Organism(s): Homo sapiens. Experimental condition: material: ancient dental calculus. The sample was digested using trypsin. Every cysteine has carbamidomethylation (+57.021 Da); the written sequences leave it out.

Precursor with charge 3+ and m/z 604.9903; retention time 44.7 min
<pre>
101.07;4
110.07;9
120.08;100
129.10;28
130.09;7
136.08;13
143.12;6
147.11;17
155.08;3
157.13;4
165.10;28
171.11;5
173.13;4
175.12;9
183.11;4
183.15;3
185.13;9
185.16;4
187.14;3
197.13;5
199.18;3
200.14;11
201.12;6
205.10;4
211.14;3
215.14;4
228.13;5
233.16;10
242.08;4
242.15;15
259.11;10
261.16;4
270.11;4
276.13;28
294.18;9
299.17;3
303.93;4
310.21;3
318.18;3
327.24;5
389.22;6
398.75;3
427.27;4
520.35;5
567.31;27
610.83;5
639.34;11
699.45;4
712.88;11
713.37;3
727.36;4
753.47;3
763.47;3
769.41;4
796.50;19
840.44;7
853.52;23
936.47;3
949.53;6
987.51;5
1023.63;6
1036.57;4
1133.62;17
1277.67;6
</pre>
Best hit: FQLFGSPSGQ(deam)KDLLFK
Confidence in the match: probable
Modified residues: deamidation on Q10
Bonds covered: 11 of 15
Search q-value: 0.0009
Measured neutral mass: 1811.949 Da
Residues the ladder does not order: F1-Q2, G9-Q10, K11-D12
Matched peaks: 147.11 = y_1; 294.18 = y_2; 520.35 = y_4; 763.47 = y_6; 949.53 = y_8; 1036.57 = y_9; 1133.62 = y_10; 567.31 = y_10^2; 610.83 = y_11^2; 1277.67 = y_12; 639.34 = y_12^2; 712.88 = y_13^2; 769.41 = y_14^2; 276.13 = b_2; 389.22 = b_3; 129.10 = y_1-18; 130.09 = y_1-17; 259.11 = b_2-17; 205.10 = internal FG; 233.16 = internal LF-28; 242.15 = internal QL; 261.16 = internal LF; 318.18 = internal LFG; 101.07 = Q immonium; 120.08 = F immonium